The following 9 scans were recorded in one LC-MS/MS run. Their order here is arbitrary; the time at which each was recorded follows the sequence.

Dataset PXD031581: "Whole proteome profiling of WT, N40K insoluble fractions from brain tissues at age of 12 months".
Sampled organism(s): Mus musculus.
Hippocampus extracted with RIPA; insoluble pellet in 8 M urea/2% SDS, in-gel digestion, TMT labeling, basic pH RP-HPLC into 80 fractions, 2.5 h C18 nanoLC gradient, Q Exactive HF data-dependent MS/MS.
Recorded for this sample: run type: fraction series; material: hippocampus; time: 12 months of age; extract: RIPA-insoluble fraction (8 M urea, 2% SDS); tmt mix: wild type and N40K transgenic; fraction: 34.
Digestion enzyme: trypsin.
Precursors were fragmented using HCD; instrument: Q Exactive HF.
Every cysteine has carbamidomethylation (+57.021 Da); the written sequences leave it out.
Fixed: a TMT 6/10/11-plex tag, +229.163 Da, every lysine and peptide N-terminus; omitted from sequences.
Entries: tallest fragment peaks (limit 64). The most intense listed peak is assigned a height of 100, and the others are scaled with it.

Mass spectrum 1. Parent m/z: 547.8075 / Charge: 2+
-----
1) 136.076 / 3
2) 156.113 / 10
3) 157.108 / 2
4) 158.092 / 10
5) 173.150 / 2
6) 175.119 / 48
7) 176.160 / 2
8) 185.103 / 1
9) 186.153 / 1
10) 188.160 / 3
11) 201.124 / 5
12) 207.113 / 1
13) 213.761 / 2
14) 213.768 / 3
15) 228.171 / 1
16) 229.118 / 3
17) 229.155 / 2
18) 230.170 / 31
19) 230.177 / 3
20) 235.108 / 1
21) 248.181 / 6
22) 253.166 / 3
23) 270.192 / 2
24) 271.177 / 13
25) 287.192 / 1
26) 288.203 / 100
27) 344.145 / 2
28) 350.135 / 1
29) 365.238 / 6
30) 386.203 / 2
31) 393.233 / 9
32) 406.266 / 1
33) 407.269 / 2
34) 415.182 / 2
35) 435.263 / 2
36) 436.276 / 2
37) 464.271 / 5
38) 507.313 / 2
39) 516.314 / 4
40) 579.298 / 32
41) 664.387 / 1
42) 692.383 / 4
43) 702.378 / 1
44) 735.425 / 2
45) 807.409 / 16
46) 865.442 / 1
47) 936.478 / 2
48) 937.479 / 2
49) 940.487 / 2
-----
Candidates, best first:
* YADIDIR [near certain]
Fragment ions: imm. Y 136.076, y1-H2O 157.108, y1-NH3 158.092, y1 175.119, int. DI-CO 201.124, int. DI 229.118, intact tag 230.170, y2-H2O 270.192, y2-NH3 271.177, y2 288.203, int. DID 344.145, a1 365.238, y3-NH3 386.203, b1 393.233, int. ADID 415.182, a2 436.276, b2 464.271, y4 516.314, b3 579.298, a4 664.387, b4 692.383, y6 702.378, b5 807.409
Elution time: 40.9 minutes

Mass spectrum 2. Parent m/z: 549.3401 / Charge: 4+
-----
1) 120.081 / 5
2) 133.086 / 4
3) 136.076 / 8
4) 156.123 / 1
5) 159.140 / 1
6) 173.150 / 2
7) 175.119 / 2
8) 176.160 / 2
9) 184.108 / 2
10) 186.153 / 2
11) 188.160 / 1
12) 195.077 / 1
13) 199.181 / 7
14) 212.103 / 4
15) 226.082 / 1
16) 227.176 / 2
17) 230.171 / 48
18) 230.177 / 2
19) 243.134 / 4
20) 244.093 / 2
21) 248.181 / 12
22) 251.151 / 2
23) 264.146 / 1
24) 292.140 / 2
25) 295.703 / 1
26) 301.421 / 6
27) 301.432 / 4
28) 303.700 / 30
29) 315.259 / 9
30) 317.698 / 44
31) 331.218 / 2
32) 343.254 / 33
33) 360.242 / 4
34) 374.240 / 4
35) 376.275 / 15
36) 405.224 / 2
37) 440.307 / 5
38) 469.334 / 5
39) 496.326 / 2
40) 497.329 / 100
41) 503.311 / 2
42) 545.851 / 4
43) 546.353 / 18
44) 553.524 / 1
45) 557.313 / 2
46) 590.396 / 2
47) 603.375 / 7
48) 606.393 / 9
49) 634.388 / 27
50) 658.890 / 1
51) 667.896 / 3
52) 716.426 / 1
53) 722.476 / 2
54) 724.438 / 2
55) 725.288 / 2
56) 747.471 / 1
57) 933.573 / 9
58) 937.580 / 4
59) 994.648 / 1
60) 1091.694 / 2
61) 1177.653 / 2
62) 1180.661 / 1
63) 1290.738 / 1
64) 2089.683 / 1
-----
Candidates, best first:
* LPGHLLENPNFKK [near certain]
Fragment ions: imm. F 120.081, int. NP-CO 184.108, int. LL-CO 199.181, int. NP 212.103, int. EN-H2O 226.082, int. LL 227.176, intact tag 230.171, int. LE 243.134, int. EN 244.093, int. HL 251.151, int. PGH 292.140, a1 315.259, b4^2 317.698, b1 343.254, b5^2 374.240, y1 376.275, int. PGHL 405.224, b2 440.307, a3 469.334, b3 497.329, y5^2 546.353, y6^2 603.375, a4 606.393, b4 634.388, y7-H2O^2 658.890, y7^2 667.896, int. PNFK 716.426, y8^2 724.438, b5 747.471, y4 994.648, y5 1091.694
Elution time: 62.9 minutes

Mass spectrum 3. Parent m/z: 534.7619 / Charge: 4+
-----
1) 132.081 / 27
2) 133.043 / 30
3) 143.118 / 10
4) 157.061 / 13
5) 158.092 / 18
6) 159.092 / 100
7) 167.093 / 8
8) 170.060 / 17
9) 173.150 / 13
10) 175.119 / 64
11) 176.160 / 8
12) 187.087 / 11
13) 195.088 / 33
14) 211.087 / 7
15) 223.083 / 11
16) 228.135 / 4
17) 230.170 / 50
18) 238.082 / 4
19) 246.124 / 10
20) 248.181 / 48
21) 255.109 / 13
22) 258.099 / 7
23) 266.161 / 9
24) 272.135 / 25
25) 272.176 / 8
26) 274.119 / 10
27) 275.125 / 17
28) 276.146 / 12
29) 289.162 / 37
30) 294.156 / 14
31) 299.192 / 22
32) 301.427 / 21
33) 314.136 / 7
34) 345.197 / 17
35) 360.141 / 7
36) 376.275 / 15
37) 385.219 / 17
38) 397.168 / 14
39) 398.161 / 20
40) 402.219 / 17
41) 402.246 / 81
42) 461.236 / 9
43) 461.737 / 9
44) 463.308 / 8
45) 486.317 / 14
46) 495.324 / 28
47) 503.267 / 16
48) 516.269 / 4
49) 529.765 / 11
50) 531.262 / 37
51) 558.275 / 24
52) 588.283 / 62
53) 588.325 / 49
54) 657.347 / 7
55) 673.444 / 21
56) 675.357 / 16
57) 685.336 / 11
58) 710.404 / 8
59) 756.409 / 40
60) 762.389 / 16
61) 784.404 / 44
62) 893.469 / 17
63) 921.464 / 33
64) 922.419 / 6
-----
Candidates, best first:
* DGEGPVHHGVCSSWLNR [near certain]
Fragment ions: imm. C(cam) 133.043, y1-NH3 158.092, imm. W 159.092, int. HG-CO 167.093, y1 175.119, int. HG 195.088, int. LN 228.135, intact tag 230.170, int. SW-CO 246.124, y2-NH3 272.135, int. SW 274.119, int. HH 275.125, y2 289.162, int. HGV 294.156, b1 345.197, y3-NH3 385.219, b2 402.219, y3 402.246, b7^2 461.236, b7^2 M+1 461.737, a3 503.267, b8^2 529.765, b3 531.262, b9^2 558.275, b4 588.283, y4 588.325, y5-H2O 657.347, y5 675.357, b5 685.336, a6 756.409, y6 762.389, b6 784.404, a7 893.469, b7 921.464, y7 922.419
Elution time: 31.9 minutes

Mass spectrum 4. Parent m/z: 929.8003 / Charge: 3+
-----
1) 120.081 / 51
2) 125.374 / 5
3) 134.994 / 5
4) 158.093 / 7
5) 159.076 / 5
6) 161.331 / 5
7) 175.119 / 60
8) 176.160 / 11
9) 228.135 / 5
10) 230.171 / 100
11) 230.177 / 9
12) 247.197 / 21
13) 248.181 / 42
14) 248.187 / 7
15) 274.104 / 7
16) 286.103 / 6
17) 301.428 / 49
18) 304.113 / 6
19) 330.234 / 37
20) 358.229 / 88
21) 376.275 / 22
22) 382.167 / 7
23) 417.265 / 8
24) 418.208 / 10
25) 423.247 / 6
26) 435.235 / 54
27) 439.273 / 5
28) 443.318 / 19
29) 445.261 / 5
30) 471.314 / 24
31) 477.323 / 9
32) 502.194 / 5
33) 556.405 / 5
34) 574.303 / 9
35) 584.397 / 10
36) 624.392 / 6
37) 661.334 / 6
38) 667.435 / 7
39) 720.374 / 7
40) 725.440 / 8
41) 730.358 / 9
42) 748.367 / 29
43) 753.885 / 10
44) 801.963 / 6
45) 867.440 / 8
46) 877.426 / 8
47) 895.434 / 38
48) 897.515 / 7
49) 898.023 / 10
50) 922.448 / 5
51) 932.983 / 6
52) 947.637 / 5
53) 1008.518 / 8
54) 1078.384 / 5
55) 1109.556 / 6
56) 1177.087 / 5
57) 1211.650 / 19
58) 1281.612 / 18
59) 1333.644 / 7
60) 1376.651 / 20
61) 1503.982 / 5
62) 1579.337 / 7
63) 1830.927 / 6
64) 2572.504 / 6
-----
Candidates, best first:
* QSESSFITGDINSSASLNREPYR [near certain]
Fragment ions: imm. F 120.081, y1-NH3 158.093, int. TG 159.076, y1 175.119, int. IN 228.135, intact tag 230.171, int. TGD 274.104, int. SES-H2O 286.103, int. SES 304.113, a1 330.234, b1 358.229, a2 417.265, y3-NH3 418.208, y3 435.235, b2 445.261, b3 574.303, b4 661.334, y5 720.374, b5-H2O 730.358, b5 748.367, y13^2 753.885, a6 867.440, b6-H2O 877.426, b6 895.434, b7 1008.518, b8 1109.556, b10 1281.612, y12-NH3 1376.651
Elution time: 53.6 minutes

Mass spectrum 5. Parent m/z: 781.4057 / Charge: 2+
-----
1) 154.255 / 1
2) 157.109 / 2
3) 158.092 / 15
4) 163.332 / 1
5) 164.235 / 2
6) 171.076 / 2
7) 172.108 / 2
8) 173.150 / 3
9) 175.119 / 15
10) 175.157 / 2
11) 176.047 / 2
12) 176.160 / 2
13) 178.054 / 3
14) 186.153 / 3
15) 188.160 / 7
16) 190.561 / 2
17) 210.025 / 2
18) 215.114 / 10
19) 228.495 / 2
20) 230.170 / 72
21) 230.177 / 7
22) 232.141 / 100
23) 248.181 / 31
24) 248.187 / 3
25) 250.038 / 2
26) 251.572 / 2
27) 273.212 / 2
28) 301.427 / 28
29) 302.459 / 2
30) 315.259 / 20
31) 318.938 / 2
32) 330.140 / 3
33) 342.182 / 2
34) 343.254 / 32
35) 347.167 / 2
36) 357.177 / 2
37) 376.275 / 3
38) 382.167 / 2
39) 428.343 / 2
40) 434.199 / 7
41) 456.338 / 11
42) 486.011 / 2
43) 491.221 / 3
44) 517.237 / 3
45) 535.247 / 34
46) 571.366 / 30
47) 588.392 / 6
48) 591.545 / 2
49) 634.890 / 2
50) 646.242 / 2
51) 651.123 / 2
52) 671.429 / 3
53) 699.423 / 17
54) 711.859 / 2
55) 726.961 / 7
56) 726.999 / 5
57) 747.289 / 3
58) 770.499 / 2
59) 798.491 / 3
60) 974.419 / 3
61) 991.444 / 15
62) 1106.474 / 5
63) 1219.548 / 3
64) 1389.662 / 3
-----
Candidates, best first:
* LIDQVNDTSDGR [near certain]
Fragment ions: y1-H2O 157.109, y1-NH3 158.092, y1 175.119, y2-NH3 215.114, intact tag 230.170, y2 232.141, a1 315.259, y3-NH3 330.140, b1 343.254, y3 347.167, int. IDQ 357.177, a2 428.343, y4 434.199, b2 456.338, y5-H2O 517.237, y5 535.247, b3 571.366, a4 671.429, b4 699.423, y7-NH3 747.289, a5 770.499, b5 798.491, y9-NH3 974.419, y9 991.444, y10 1106.474, y11 1219.548
Elution time: 36.1 minutes

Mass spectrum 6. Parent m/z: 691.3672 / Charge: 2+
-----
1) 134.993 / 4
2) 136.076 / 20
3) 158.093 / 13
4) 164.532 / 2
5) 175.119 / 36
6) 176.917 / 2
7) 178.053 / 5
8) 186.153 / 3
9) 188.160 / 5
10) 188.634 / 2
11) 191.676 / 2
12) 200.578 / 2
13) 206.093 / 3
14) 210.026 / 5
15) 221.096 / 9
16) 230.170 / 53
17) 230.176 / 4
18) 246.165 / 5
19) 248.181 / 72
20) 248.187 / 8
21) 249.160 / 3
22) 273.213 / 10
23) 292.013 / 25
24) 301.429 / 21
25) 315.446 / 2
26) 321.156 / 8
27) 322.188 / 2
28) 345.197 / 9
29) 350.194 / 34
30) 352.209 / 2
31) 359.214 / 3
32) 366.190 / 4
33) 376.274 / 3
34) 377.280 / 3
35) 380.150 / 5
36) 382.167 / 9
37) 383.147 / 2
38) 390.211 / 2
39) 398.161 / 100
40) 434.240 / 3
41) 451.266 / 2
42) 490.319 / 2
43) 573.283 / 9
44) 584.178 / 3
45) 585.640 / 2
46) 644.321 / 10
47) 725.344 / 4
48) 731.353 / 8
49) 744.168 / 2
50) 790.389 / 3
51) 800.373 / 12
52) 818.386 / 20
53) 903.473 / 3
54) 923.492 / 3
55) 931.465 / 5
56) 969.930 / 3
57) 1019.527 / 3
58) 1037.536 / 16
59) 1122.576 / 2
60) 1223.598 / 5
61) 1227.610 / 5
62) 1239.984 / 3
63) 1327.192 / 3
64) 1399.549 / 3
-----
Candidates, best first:
* DNGGASSILYR [near certain]
Fragment ions: imm. Y 136.076, y1-NH3 158.093, y1 175.119, intact tag 230.170, y2-NH3 321.156, b1 345.197, y3-NH3 434.240, y3 451.266, b4 573.283, b5 644.321, b6 731.353, a7 790.389, b7-H2O 800.373, b7 818.386, a8 903.473, y9 923.492, b8 931.465, y10-H2O 1019.527, y10 1037.536
Elution time: 34.8 minutes

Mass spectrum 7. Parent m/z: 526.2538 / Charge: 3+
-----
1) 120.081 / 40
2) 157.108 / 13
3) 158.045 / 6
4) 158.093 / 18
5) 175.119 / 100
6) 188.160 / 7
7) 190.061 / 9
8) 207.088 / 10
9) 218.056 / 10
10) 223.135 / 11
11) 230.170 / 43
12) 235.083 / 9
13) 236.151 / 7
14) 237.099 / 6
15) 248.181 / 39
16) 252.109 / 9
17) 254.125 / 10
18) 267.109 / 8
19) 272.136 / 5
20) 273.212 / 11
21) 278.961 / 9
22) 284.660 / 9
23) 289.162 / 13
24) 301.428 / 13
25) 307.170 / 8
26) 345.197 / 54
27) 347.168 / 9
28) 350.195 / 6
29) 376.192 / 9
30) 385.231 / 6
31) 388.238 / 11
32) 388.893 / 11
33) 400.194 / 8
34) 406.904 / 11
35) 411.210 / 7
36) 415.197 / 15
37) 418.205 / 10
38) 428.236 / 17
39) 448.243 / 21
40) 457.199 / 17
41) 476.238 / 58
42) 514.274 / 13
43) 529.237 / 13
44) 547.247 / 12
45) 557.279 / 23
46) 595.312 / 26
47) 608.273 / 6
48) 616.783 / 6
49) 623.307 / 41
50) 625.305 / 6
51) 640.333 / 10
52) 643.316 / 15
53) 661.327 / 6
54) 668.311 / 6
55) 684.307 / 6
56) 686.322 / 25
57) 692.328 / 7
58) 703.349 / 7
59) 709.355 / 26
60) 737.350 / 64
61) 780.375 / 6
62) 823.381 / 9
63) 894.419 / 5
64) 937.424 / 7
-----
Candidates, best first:
* DMFNHEENRR [near certain]
Fragment ions: imm. F 120.081, y1-H2O 157.108, y1-NH3 158.093, y1 175.119, y3^2 223.135, intact tag 230.170, int. NH 252.109, int. HE 267.109, b1 345.197, int. ENR 400.194, y3-NH3 428.236, a2 448.243, b2 476.238, int. EENR 529.237, y4-NH3 557.279, a3 595.312, y9-NH3^2 608.273, y9^2 616.783, b3 623.307, y5-NH3 686.322, y5 703.349, a4 709.355, b4 737.350, y6-NH3 823.381, y7-NH3 937.424
Elution time: 20.0 minutes

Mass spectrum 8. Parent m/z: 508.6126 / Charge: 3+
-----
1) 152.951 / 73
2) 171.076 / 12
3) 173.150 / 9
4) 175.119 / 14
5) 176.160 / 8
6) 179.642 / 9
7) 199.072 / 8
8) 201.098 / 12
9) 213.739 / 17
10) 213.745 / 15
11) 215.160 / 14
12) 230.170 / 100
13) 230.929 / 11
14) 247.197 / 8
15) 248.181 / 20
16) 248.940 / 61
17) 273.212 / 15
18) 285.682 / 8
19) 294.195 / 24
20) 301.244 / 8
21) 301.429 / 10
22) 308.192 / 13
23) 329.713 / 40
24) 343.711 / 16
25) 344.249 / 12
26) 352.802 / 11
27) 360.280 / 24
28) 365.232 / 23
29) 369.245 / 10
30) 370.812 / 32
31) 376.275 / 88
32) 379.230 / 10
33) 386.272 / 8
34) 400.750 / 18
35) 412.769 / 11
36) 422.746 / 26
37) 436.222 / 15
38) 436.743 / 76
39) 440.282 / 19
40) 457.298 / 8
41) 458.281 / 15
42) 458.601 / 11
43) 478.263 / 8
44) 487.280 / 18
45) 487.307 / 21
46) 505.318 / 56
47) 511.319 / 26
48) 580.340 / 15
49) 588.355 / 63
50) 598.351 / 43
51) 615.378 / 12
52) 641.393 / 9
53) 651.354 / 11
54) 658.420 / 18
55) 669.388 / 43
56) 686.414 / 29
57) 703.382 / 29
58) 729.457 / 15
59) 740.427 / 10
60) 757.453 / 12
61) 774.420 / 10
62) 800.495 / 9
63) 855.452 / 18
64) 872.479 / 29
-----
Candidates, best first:
* RAASAADM[Oxidation]EK [near certain]
Fragment ions: intact tag 230.170, b4^2 308.192, b5^2 343.711, y1 376.275, b6^2 379.230, b1 386.272, b7^2 436.743, b2-NH3 440.282, precursor-CH4SO^3 487.280, y2-H2O 487.307, y2 505.318, b3-NH3 511.319, y3-CH4SO 588.355, b4-NH3 598.351, b4 615.378, a5 658.420, b5-NH3 669.388, b5 686.414, y4-CH4SO 703.382, a6 729.457, b6-NH3 740.427, b6 757.453, y5-CH4SO 774.420, b7-NH3 855.452, b7 872.479
Elution time: 17.7 minutes

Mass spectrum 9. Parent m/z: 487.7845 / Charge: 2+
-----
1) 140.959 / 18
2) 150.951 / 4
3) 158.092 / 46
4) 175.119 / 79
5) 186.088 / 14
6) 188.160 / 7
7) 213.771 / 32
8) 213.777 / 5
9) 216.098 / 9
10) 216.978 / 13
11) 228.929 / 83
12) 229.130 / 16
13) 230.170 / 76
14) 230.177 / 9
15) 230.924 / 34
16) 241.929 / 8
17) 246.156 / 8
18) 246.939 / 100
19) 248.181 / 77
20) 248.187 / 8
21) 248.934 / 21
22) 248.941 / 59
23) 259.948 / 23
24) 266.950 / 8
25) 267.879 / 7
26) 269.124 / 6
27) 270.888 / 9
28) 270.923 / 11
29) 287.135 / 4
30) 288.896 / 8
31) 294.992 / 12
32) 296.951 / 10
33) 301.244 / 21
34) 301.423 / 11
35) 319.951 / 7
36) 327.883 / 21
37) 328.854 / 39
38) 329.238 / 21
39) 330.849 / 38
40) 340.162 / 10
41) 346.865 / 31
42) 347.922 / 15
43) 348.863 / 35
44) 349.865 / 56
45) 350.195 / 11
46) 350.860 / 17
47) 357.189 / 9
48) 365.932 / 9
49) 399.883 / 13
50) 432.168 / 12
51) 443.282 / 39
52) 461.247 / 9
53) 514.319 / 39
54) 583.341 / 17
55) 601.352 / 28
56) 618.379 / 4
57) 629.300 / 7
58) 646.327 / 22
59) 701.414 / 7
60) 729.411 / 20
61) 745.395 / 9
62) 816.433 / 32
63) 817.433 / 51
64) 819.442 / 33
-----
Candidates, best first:
* VNASQAR [near certain]
Fragment ions: y1-NH3 158.092, y1 175.119, y2-NH3 229.130, intact tag 230.170, y2 246.156, int. ASQ-H2O 269.124, int. ASQ 287.135, a1 301.244, b1 329.238, y3-NH3 357.189, b2 443.282, y4 461.247, b3 514.319, b4-H2O 583.341, b4 601.352, y6-NH3 629.300, y6 646.327, a5 701.414, b5 729.411
Elution time: 15.7 minutes